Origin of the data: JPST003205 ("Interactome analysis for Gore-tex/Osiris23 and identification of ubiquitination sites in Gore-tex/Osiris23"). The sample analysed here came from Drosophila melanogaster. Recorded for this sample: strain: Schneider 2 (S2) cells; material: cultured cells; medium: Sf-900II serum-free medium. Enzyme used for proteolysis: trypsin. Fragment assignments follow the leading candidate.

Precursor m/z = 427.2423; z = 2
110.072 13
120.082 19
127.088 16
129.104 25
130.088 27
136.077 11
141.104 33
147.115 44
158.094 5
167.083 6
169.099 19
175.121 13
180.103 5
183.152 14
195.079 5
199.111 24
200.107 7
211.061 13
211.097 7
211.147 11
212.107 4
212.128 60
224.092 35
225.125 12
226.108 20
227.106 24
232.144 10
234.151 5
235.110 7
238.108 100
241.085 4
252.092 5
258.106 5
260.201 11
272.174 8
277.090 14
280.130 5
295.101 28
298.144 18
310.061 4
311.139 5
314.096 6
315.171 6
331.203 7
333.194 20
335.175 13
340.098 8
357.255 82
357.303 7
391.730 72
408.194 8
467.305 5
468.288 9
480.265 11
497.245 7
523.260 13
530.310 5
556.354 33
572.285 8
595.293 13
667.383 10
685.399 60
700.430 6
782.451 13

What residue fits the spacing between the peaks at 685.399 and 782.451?
Peak-to-peak difference 97.052; matches proline (P), residue mass 97.053.

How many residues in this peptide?
It contains 8 residues.

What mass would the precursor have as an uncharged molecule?
(m/z − 1.00728) × 2 = 852.470 Da.

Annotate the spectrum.
mz,ion
147.115,y(1) +K
260.201,y(2) +L
357.255,y(3) +P
556.354,y(5) +AQ
685.399,y(6) +E
782.451,y(7) +P
391.730,y(7)(2+)
169.099,b(2) +AP
298.144,b(3) +E
497.245,b(5) +AQ
129.104,y(1)-H2O
130.088,y(1)-NH3
467.305,y(4)-H2O
468.288,y(4)-NH3
667.383,y(6)-H2O
280.130,b(3)-H2O
141.104,a(2)
523.260,internal PEAQP

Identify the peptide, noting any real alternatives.
APEAQPLK
ID confidence: 0.99

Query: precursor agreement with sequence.
With a calculated m/z of 427.2425, the error comes to -0.6 ppm.

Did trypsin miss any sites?
No, none.

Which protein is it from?
Organic cation transporter-like protein (Orct2, Q95R48), residues 545 to 552.